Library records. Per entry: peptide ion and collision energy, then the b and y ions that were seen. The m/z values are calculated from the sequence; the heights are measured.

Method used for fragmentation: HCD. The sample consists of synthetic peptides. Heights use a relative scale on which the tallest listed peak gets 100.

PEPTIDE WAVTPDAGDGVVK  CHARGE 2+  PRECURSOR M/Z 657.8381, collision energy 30
147.11 3 y1
246.18 4 y2
258.12 84 b2
357.19 23 b3
402.27 15 y4
429.22 23 y9(2+)
458.24 10 b4
479.75 7 y10(2+)
517.30 1 y5
574.32 5 y6
645.36 16 y7
760.38 8 y8
857.44 100 y9
958.48 50 y10
1057.55 38 y11
1128.59 14 y12

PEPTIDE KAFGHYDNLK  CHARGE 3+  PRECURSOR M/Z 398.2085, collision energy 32
147.11 93 y1
200.14 15 b2
260.20 28 y2
271.15 7 b5(2+)
326.67 2 y5(2+)
347.21 1 b3
352.68 2 b6(2+)
374.24 39 y3
395.20 75 y6(2+)
404.23 14 b4
410.19 17 b7(2+)
423.71 73 y7(2+)
467.21 9 b8(2+)
489.27 54 y4
497.24 46 y8(2+)
523.76 3 b9(2+)
532.76 46 y9(2+)
541.29 19 b5
652.33 100 y5
704.35 3 b6
789.39 11 y6
819.38 7 b7
846.41 45 y7
933.42 9 b8
993.48 3 y8

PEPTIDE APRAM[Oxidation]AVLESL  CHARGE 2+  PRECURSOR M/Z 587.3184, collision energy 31
132.10 43 y1
219.13 86 y2
272.14 4 b5(2+)
307.66 15 b6(2+)
325.20 5 b3
348.18 6 y3
357.19 26 b7(2+)
413.73 11 b8(2+)
461.26 3 y4
478.26 8 b9(2+)
521.77 4 b10(2+)
543.27 10 b5
614.31 31 b6
713.38 100 b7
826.46 79 b8
955.50 76 b9
1042.54 13 b10

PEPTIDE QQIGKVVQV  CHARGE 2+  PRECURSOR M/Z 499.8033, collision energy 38
118.09 100 y1
246.14 99 y2
257.12 73 b2
345.21 29 y3
370.21 18 b3
441.26 32 b8(2+)
572.38 21 y5
629.40 85 y6
654.39 17 b6
742.48 43 y7
753.46 20 b7